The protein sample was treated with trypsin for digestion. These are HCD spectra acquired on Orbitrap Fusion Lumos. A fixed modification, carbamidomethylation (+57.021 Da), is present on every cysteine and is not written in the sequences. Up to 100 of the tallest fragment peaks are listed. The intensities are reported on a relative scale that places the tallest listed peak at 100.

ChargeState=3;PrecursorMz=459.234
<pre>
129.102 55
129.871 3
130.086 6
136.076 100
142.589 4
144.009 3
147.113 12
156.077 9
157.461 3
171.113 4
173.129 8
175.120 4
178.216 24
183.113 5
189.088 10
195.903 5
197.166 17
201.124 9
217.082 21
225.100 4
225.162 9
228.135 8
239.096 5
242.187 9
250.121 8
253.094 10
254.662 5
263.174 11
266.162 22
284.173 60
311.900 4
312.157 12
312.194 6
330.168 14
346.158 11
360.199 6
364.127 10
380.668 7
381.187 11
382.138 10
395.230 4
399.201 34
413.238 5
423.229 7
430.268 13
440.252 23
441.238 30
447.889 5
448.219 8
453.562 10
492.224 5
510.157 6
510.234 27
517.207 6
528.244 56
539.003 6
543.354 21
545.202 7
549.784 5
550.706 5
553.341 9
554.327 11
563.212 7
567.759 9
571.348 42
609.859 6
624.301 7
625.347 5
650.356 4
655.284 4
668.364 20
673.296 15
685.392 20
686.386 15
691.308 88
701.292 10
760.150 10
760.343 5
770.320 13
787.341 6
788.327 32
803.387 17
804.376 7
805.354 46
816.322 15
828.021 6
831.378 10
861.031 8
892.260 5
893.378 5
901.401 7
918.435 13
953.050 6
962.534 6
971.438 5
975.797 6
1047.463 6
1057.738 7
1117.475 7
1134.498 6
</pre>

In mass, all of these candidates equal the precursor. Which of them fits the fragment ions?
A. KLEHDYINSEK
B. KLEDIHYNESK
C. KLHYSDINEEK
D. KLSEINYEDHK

KLSEINYEDHK (D). The matched b and y ions number 6 for A, 5 for B, 5 for C and 14 for D.

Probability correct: 99%
Interpreted peaks:
m/z 129.102: y1-H2O
m/z 130.086: y1-NH3
m/z 136.076: immonium Y
m/z 142.589: y2 2+
m/z 147.113: y1
m/z 173.129: internal-LS-CO
m/z 183.113: internal-LS-H2O
m/z 189.088: internal-SE-CO
m/z 201.124: internal-LS
m/z 217.082: internal-SE
m/z 225.100: internal-DH-CO
m/z 225.162: b2-NH3
m/z 228.135: internal-IN
m/z 242.187: b2
m/z 253.094: internal-DH
m/z 266.162: y2-H2O
m/z 284.173: y2
m/z 312.157: internal-LSE-H2O
m/z 312.194: b3-NH3
m/z 330.168: internal-LSE
m/z 346.158: y5 2+
m/z 364.127: internal-EDH-H2O
m/z 381.187: y3-H2O
m/z 382.138: internal-EDH
m/z 399.201: y3
m/z 440.252: b4-H2O
m/z 441.238: b4-NH3
m/z 453.562: prec-NH3 3+
m/z 510.234: y4-H2O
m/z 528.244: y4
m/z 543.354: a5
m/z 545.202: internal-YEDH
m/z 553.341: b5-H2O
m/z 567.759: y9 2+
m/z 571.348: b5
m/z 624.301: y10 2+
m/z 668.364: b6-NH3
m/z 673.296: y5-H2O
m/z 685.392: b6
m/z 691.308: y5
m/z 787.341: y6-H2O
m/z 788.327: y6-NH3
m/z 805.354: y6
m/z 901.401: y7-NH3
m/z 918.435: y7
m/z 1117.475: y9-NH3